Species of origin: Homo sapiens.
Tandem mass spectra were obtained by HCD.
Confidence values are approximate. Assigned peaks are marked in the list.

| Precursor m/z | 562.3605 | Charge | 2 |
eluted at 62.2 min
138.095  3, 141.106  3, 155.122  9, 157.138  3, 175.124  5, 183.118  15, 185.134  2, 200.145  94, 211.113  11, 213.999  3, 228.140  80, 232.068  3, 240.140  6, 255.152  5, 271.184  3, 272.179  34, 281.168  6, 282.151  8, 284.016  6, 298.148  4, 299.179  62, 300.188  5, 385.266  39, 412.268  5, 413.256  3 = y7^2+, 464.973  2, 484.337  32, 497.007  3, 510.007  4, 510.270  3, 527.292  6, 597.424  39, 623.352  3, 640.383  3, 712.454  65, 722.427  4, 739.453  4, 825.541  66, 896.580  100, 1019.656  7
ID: KVALLDVLPR
Estimated probability: 0.60
Next best: other 0.40
Observed mass: 1122.706 Da